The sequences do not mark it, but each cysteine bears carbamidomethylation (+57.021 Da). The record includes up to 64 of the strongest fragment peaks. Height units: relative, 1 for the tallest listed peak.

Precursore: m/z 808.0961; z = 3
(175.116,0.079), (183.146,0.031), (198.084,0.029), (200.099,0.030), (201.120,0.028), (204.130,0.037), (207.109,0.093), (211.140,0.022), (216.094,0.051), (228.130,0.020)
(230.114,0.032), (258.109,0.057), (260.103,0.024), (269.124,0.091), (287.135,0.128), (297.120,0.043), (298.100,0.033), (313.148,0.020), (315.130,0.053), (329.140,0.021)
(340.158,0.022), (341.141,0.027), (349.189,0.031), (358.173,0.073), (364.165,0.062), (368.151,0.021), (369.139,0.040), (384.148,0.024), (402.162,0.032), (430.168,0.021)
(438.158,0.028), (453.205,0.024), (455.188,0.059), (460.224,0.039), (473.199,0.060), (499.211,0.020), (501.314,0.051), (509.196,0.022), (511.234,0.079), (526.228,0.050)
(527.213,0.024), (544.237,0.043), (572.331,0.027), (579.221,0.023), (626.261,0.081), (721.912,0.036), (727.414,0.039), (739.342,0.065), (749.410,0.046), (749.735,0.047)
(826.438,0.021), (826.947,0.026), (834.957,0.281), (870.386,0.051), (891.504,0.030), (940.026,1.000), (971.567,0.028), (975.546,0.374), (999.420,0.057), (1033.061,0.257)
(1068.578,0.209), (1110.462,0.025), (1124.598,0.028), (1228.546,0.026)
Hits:
1. ASQADAPLPEVAEFLRPEGGLVR (0.99)
Modifications: none; Chemical formula: C107H172N30O34; Theoretical neutral mass: 2421.2652 Da; Explained intensity: 68%
Assigned peaks:
* 501.314 = y5
* 727.414 = y7
* 572.331 = y10++
* 721.912 = y13++
* 834.957 = y15++
* 891.504 = y16++
* 940.026 = y17++
* 975.546 = y18++
* 1033.061 = y19++
* 1068.578 = y20++
* 287.135 = b3
* 358.173 = b4
* 473.199 = b5
* 544.237 = b6
* 1124.598 = b22++
* 826.438 = y15-NH3++
* 269.124 = b3-H2O
* 340.158 = b4-H2O
* 341.141 = b4-NH3
* 455.188 = b5-H2O
* 526.228 = b6-H2O
* 527.213 = b6-NH3
* 258.109 = int(ADA)
* 315.130 = int(QAD)
* 402.162 = int(SQAD)
* 826.947 = y15-NH3++ 13C
Likely also present: SFSGSMIGGIQETQEMLDFCGK (3+, m/z 808.03): y3 364.165, y4 511.234, y5 626.261, y6 739.342, y7 870.386

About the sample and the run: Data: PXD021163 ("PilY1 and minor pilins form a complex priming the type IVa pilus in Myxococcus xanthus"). The material is from Myxococcus xanthus DK 1622. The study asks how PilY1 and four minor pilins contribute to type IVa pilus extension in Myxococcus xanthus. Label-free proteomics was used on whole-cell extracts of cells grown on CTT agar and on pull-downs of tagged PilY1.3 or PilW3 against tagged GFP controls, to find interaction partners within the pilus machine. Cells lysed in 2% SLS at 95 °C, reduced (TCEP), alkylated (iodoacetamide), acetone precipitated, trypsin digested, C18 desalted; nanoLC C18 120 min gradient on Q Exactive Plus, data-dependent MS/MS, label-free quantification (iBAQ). Experimental condition: strain: DK1622 derivative. Digest: trypsin.